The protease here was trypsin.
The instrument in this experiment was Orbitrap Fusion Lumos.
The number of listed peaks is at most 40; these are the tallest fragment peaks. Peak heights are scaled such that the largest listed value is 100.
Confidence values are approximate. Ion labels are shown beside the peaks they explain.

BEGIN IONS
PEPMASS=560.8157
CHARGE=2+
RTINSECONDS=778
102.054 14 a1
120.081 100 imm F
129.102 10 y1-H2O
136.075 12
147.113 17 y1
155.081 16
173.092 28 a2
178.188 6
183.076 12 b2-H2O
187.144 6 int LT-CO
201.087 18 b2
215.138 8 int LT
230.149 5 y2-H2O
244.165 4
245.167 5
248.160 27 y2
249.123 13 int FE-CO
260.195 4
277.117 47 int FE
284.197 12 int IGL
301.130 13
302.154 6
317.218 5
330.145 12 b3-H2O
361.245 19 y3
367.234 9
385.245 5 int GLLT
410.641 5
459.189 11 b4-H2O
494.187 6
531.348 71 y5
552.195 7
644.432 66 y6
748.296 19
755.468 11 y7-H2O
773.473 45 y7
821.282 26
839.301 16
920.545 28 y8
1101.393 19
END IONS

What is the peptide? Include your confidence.
EAFEIGLLTK, 99%

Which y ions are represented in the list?
y1, y2, y3, y5, y6, y7 and y8.